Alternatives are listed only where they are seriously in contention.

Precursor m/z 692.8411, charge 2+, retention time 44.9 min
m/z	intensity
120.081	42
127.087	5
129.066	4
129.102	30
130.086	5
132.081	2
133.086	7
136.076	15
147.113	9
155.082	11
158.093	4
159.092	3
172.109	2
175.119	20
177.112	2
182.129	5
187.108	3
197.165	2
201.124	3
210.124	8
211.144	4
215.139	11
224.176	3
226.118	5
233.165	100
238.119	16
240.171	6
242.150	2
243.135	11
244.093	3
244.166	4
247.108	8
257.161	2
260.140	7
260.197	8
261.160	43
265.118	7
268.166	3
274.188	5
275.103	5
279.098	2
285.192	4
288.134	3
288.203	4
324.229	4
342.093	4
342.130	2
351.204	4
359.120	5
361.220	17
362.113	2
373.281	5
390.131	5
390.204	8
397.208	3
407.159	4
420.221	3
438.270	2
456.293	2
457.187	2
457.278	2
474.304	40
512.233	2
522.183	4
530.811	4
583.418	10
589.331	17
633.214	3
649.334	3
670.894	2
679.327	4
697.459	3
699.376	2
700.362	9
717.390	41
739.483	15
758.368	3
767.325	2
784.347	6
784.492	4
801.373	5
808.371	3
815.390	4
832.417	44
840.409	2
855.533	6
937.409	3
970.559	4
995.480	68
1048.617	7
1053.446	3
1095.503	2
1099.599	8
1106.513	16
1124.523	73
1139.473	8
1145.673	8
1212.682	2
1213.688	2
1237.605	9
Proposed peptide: FLEYN[+0.9840]QDLSVR - very strong
Monoisotopic mass: 1383.6670 Da
Share of listed intensity explained: 65%
Observed mass: 1383.668 Da
Identified fragments: immonium F at 120.081, immonium Y at 136.076, y1-NH3 at 158.093, y1 at 175.119, int(SV) at 187.108, int(LS) at 201.124, int(LE-CO) at 215.139, a2 at 233.165, int(LE) at 243.135, int(N[+0.9840]Q) at 244.093, y2-NH3 at 257.161, b2 at 261.160, y2 at 274.188, int(YN[+0.9840]) at 279.098, int(N[+0.9840]QD) at 359.120, y3 at 361.220, b3 at 390.204, int(YN[+0.9840]Q) at 407.159, y4-H2O at 456.293, y4-NH3 at 457.278, y4 at 474.304, int(YN[+0.9840]QD) at 522.183, y5 at 589.331, y6-H2O at 699.376, y6-NH3 at 700.362, y6 at 717.390, y7-NH3 at 815.390, y7 at 832.417, y8 at 995.480, y9-H2O at 1106.513, y9 at 1124.523, y10 at 1237.605

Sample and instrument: Biological source: Homo sapiens. Sample conditions: clinical group: histologically normal; time: adult; material: monocytes; extract: basic reversed-phase peptide fractionation; method: basic reversed-phase fractionation, LTQ Orbitrap Elite; fraction: 10. The peptide ions were fragmented by HCD.